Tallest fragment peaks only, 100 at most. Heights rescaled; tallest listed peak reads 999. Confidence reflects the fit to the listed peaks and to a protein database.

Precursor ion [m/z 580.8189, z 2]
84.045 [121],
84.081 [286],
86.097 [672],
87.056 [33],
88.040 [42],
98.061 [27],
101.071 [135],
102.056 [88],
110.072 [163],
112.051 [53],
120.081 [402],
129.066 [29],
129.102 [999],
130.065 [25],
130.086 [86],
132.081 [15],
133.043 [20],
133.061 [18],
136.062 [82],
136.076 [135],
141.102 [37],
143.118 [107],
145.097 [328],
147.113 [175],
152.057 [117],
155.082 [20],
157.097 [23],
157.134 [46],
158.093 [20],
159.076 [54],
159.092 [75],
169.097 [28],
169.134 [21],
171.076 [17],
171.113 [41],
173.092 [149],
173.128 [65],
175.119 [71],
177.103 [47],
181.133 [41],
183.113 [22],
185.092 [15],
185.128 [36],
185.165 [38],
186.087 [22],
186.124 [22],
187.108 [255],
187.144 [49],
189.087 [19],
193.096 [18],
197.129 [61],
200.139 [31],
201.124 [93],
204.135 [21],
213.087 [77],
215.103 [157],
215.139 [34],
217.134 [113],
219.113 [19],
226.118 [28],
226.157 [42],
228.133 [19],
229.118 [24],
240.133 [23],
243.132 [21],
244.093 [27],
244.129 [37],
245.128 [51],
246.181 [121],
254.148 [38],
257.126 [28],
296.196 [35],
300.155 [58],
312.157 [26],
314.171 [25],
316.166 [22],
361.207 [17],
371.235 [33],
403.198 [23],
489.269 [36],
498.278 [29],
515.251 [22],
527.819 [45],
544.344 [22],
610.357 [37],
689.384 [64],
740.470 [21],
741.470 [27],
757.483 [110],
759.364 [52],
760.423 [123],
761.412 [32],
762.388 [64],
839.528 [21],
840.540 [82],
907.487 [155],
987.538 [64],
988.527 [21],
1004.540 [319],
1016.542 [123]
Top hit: [+57.0215]-VPFASIQDVK
Assignment confidence: very likely
Mods: carbamidomethylation on the N-terminus
Monoisotopic mass: 1159.6237 Da
Share of listed intensity explained: 48%
Organism: Mus musculus
Precursor neutral mass: 1159.623 Da
Peaks accounted for: y1 = 147.11 | y2 = 246.18 | y3 = 361.21 | y4 = 489.27 | y6 = 689.38 | y7 = 760.42 | y8 = 907.49 | y9 = 1004.54 | b1 = 157.10 | b2 = 254.15 | y1-NH3 = 130.09 | a1 = 129.10 | a2 = 226.16 | int. PFA = 316.17 | int. PFAS = 403.20 | immonium Q-NH3 = 84.05 | immonium K-NH3 = 84.08 | immonium L/I = 86.10 | immonium D = 88.04 | immonium Q = 101.07 | immonium F = 120.08

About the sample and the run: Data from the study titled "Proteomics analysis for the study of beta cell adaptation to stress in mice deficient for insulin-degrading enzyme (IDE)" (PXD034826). Sample species: Mus musculus. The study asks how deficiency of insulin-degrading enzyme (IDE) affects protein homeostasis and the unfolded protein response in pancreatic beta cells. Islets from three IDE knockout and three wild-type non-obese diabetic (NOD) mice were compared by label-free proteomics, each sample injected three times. Islets (~100 per mouse) lysed in RIPA, ethanol-precipitated, reduced/alkylated (TCEP/CAA), trypsin digested; nanoLC on 50 cm C18 column, 180 min gradient, Q Exactive Plus, top-10 data-dependent HCD, triplicate injections. Protein cleavage by trypsin. The software merged each recognised isotope cluster into one peak at charge 1.